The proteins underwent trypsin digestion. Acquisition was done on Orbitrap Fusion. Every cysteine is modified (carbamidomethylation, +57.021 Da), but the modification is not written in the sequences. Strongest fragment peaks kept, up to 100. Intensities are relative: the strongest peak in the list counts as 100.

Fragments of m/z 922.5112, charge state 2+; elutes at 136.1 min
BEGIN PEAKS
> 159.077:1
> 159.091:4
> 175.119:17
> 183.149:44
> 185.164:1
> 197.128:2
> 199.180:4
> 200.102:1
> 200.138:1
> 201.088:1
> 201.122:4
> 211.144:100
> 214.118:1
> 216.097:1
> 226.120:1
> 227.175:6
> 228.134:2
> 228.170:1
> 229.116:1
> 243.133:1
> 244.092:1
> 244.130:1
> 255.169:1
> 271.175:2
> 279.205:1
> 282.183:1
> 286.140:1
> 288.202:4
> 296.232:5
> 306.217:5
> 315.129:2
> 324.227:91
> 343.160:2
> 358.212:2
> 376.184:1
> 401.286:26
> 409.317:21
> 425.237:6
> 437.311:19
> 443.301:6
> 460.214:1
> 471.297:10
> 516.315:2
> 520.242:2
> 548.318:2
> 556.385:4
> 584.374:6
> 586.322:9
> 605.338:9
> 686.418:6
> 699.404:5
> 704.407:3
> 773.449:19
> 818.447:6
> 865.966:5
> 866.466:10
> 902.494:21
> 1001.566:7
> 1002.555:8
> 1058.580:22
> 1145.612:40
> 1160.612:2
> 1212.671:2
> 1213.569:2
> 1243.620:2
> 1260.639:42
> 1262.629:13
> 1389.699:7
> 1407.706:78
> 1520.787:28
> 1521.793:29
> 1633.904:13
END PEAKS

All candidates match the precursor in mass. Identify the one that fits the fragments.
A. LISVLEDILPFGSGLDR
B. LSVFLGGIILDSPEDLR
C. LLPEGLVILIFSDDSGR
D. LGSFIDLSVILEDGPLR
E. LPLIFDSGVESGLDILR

Chosen: E (LPLIFDSGVESGLDILR). Ion matches (b and y): 3 for A, 4 for B, 5 for C, 3 for D and 19 for E.

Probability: 0.99
Labelled peaks: b(2) at 211.144; b(3) at 324.227; y(13) at 1407.706; a(2) at 183.149; y(12) at 1260.639; y(11) at 1145.612; y(14) 13C at 1521.793; y(14) at 1520.787; y(3) at 401.286; y(10) at 1058.580; a(4) at 409.317; y(8) at 902.494; y(7) at 773.449; b(4) at 437.311; y(1) at 175.119; int. PLIF at 471.297; y(16)++ 13C at 866.466; int. PLIFD at 586.322; y(9) at 1001.566; y(13)-H2O at 1389.699; int. LI at 227.175; b(5) at 584.374; y(6) at 686.418; b(3)-H2O at 306.217; b(6) at 699.404; a(3) at 296.232; y(16)++ at 865.966; int. VE-CO at 201.122; y(2) at 288.202; int. LI-CO at 199.180; a(5) at 556.385; y(4) at 516.315; y(12)-NH3 at 1243.620; y(2)-NH3 at 271.175; int. SGV at 244.130; int. IFD at 376.184; int. GVE at 286.140; int. SGV-H2O at 226.120; int. VE at 229.116
Likely also present: ELIDNGVTNIPVLDIDNINVGPYIR (3+), giving b(2) at 243.133; y(4) at 548.318; y(5) at 605.338; y(6) at 704.407; y(7) at 818.447